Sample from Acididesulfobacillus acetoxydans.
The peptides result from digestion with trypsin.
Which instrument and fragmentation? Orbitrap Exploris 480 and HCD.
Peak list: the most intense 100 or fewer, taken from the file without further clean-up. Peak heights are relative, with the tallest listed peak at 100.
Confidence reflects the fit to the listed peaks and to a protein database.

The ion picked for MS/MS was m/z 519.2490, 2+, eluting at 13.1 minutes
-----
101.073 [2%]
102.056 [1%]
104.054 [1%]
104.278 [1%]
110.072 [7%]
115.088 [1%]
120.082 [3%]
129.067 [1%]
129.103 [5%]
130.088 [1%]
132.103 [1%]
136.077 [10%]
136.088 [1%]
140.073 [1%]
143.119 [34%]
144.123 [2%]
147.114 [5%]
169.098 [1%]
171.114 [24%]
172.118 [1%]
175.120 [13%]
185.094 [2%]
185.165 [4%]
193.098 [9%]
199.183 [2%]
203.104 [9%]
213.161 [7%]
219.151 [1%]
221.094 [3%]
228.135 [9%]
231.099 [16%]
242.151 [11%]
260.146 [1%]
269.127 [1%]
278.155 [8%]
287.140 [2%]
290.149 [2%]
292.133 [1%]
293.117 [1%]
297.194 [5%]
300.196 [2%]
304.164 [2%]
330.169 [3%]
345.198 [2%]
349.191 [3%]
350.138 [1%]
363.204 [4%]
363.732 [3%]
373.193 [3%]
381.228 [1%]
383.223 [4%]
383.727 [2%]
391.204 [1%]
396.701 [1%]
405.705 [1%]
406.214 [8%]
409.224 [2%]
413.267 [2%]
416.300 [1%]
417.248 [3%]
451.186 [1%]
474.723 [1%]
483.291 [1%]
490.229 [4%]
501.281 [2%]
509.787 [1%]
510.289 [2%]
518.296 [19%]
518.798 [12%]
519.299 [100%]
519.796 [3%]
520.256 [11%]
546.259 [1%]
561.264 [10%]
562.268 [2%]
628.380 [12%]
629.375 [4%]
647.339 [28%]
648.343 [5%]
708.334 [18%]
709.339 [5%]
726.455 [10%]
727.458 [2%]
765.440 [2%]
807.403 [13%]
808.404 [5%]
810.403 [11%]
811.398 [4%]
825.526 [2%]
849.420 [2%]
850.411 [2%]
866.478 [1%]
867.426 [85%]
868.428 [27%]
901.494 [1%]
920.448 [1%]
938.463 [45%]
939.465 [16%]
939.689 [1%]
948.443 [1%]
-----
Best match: TEVFAAEDR
Estimated probability: 0.99
Molecular formula: C44H68N12O17; Monoisotopic mass: 1036.4825 Da; Intensity explained: 14%; Bond coverage: 6 of 8; Protein: ABC transporter (DEACI_0198, A0A8S0WDU9); Location: 239-247; Neutral mass: 1036.483 Da
Peak labels:
immonium E 102.056
immonium F 120.082
y1 175.120
a2 203.104
b2 231.099
y2 290.149
b3 330.169
y4 490.229
y5 561.264
y5 13C 562.268
y6 708.334
y6 13C 709.339
y7 807.403
y7 13C 808.404
Likely co-fragmented peptide: VAGYETIER, charge 2, m/z 519.27; its peaks: b2 171.114, b3 228.135, y2 304.164, y3 417.248, y4 518.296, y5 647.339, y6 810.403, y7 867.426, y8 938.463